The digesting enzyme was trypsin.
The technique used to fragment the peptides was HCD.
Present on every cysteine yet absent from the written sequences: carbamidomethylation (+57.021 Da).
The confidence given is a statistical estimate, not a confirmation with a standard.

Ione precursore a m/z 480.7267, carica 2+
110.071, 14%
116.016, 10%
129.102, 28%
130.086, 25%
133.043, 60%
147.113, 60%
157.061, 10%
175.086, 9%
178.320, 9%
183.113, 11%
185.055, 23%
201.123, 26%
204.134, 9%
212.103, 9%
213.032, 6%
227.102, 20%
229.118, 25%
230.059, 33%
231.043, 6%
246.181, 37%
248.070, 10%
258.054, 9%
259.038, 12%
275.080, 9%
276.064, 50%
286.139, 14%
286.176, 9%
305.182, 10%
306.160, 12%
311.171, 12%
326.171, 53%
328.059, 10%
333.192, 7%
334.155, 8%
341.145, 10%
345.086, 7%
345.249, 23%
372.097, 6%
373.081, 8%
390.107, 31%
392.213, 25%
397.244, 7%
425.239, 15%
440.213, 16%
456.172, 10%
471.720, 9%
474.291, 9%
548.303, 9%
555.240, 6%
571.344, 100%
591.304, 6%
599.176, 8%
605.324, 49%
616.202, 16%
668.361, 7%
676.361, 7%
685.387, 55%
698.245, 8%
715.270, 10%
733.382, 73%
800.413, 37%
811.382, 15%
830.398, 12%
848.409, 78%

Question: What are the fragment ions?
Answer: y1 +K at 147.113, y2 +V at 246.181, y3 +V at 345.249, y4 +E at 474.291, y5 +P at 571.344, y5 2+ at 286.176, y6 +N at 685.387, y7 +D at 800.413, b2 +CD at 276.064, b3 +N at 390.107, b5 +PE at 616.202, b6 +V at 715.270, y1-H2O at 129.102, y1-NH3 at 130.086, y6-NH3 at 668.361, b2-H2O at 258.054, b3-H2O at 372.097, b3-NH3 at 373.081, b5-NH3 at 599.176, b6-NH3 at 698.245, a1 at 133.043, a2 at 248.070, precursor-H2O 2+ at 471.720, internal NP at 212.103, internal PE at 227.102, internal PEV at 326.171, internal NPE at 341.145, internal PEVV at 425.239, internal NPEV at 440.213, internal DNPE at 456.172

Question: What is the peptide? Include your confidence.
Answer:
* CDNPEVVK (near certain, 99%)
Probably co-isolated: IDGAGGVSTGK (2+, m/z 481.25): y2 at 204.134, b2 at 229.118, b3 at 286.139, y3 at 305.182, y4 at 392.213, y6 at 548.303, y7 at 605.324, y8 at 676.361, y9 at 733.382, y10 at 848.409